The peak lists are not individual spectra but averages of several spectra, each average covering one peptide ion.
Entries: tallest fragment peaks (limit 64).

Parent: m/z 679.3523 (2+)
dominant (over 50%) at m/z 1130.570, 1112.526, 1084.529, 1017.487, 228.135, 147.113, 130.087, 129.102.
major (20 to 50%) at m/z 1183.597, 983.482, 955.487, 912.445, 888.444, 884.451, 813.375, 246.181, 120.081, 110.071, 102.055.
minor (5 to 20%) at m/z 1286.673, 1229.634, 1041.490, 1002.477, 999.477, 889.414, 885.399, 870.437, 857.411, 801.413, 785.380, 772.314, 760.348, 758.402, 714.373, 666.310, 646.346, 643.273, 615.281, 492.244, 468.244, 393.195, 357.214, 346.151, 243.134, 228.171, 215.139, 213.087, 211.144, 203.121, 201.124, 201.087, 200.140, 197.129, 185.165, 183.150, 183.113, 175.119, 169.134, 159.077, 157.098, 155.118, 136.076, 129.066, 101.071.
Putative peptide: AGVLESSFVAEVK with a sodium ion in place of a proton (+21.982 Da) (unlocalised) (prob. 99%)
Species: Escherichia coli
Peaks accounted for:
a11 1084.53
y1 147.11
b11 1112.53
y1-H2O 129.10
y1-NH3 130.09
y9 1017.49
y10 1130.57
b3 228.14
y2 246.18
a10 955.49
b10 983.48
b8 813.38
immonium F 120.08
a9 884.45
b9 912.45
immonium E 102.06
a3 200.14
y9-H2O 999.48
a8 785.38
b2 129.07
y3-H2O 357.21
int AE 201.09
y11 1229.63
a2 101.07
int GV 157.10
y12 1286.67
y2-H2O 228.17
b7 666.31
b5 492.24

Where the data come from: The specimen is from Escherichia coli. Acquired with HCD fragmentation.